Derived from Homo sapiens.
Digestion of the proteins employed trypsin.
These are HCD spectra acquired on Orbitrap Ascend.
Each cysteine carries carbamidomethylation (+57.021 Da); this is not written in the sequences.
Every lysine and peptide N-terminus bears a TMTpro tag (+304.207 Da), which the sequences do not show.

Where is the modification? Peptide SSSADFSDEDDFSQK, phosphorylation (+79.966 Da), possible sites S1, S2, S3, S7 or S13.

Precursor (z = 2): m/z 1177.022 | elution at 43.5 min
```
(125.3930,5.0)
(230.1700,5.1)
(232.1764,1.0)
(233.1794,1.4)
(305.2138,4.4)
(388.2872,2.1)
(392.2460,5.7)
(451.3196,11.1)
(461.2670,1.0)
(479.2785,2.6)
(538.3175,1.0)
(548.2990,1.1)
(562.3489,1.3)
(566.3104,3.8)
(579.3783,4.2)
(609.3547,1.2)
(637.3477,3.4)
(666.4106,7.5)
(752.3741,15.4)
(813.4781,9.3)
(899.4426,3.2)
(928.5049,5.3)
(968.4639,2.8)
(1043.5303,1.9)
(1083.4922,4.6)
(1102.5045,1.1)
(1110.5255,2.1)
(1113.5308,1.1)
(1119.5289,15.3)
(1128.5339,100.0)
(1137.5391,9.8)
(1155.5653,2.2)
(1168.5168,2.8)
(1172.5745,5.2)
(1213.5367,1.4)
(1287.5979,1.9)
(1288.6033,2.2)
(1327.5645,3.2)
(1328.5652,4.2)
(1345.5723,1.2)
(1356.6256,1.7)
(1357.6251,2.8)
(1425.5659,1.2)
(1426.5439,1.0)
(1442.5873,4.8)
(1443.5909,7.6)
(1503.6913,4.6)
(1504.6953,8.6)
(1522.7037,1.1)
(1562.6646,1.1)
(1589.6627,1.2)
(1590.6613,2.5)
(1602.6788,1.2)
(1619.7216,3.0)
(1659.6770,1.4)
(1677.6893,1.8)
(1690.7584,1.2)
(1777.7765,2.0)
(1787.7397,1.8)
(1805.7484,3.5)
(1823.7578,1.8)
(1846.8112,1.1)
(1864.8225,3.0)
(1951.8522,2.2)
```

Judged by b3 at 566.3104, b4 at 637.3477 and b5 at 752.3741, the fit is to S7 and not to S3. A modification at S7 accounts for b3 at 566.3104, b4 at 637.3477 and b5 at 752.3741, whereas one at S2 does not. The modification must be on S7, not on S1, to fit b1 at 392.2460, b3 at 566.3104 and b5 at 752.3741. S7 bears the modification, and the peptide is SSSADFS[+79.9663]DEDDFSQK.

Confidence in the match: 0.99
Explained peaks: [(451.3196, "y1"), (579.3783, "y2"), (666.4106, "y3"), (813.4781, "y4"), (928.5049, "y5"), (1043.5303, "y6"), (1172.5745, "y7"), (1287.5979, "y8"), (1787.7397, "y12"), (392.2460, "b1"), (479.2785, "b2"), (566.3104, "b3"), (637.3477, "b4"), (752.3741, "b5"), (899.4426, "b6"), (562.3489, "y2-17"), (1356.6256, "y9-98"), (1503.6913, "y10-98"), (461.2670, "b2-18"), (548.2990, "b3-18"), (968.4639, "b7-98"), (1083.4922, "b8-98"), (1327.5645, "b10-98"), (1442.5873, "b11-98"), (1589.6627, "b12-98"), (538.3175, "a3"), (609.3547, "a4"), (1168.5168, "parent-17^2"), (305.2138, "whole tag"), (1288.6033, "y8 13C"), (1328.5652, "b10-98 13C"), (1443.5909, "b11-98 13C")]